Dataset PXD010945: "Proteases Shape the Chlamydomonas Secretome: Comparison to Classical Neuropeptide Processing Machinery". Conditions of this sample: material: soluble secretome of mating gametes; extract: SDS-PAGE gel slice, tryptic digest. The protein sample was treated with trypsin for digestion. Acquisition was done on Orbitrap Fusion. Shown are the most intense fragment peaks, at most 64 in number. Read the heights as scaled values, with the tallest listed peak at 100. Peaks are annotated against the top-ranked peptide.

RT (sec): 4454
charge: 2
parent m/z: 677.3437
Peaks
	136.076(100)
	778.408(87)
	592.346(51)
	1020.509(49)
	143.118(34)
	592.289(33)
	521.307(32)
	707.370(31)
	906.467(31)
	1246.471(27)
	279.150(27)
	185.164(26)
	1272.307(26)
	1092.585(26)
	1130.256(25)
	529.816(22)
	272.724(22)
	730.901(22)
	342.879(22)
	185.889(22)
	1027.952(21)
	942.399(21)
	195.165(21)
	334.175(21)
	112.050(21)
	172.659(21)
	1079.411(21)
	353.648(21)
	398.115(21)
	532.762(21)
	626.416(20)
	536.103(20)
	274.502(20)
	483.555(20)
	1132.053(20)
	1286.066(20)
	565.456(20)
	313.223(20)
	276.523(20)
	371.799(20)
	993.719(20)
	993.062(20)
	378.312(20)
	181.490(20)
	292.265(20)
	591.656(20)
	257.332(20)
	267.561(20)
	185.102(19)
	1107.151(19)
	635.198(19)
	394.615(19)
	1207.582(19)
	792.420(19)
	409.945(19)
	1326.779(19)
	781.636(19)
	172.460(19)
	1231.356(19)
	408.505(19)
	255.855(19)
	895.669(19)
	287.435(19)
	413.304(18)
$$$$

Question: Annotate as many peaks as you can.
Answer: 521.307 = y5, 592.346 = y6 +A, 707.370 = y7 +D, 778.408 = y8 +A, 906.467 = y9 +Q, 1020.509 = y10 +N, 592.289 = y11(2+) +Y, 334.175 = b3 +GLY, 1207.582 = b12, 143.118 = a2, 136.076 = Y immonium

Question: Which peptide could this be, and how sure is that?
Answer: GLYNQADAGGFIK [0.99]

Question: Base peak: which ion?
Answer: m/z 136.076 = Y immonium; the immonium ion of tyrosine.